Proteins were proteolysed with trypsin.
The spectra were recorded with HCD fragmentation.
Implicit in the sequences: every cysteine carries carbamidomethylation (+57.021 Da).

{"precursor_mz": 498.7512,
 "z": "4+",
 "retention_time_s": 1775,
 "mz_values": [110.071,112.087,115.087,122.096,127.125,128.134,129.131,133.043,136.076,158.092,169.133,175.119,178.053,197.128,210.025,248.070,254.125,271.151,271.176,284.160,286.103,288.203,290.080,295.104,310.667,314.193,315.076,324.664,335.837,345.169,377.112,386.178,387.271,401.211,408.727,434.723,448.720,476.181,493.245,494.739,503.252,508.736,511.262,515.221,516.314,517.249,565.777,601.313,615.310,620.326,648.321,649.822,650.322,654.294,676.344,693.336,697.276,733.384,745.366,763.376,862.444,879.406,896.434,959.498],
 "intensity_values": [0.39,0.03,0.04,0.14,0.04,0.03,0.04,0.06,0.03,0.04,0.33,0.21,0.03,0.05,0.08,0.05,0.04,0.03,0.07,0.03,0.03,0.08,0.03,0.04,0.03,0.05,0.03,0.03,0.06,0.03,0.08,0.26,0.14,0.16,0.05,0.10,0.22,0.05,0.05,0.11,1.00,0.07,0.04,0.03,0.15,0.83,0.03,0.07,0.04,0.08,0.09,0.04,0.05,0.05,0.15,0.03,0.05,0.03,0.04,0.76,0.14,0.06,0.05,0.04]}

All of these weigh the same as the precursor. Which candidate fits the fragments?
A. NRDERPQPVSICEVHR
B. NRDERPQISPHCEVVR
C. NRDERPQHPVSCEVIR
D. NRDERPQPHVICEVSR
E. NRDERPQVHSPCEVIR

Option C, NRDERPQHPVSCEVIR.

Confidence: 0.99
Fragment ions: y1 (175.119) | y2 (288.203) | y3 (387.271) | y4 (516.314) | y5 (676.344) | y6 (763.376) | y7 (862.444) | y8 (959.498) | b2 (271.151) | b3 (386.178) | b4 (515.221) | b7 (896.434) | b7^2 (448.720) | b8^2 (517.249) | b8^3 (345.169) | b9^2 (565.777) | b10^2 (615.310) | y1-17 (158.092) | y2-17 (271.176) | y6-18 (745.366) | b2-17 (254.125) | b5-17 (654.294) | b7-17 (879.406) | b8-17^2 (508.736) | b11-18^2 (649.822) | internal-PV-28 (169.133) | internal-PV (197.128) | internal-SC (248.070) | internal-PVS (284.160) | internal-CE (290.080) | internal-SCE (377.112) | internal-VSCE (476.181) | internal-ERPQ (511.262) | Imm-H (110.071) | Imm-R-17 (112.087) | Imm-C(cam) (133.043) | b11-18^2 iso1 (650.322)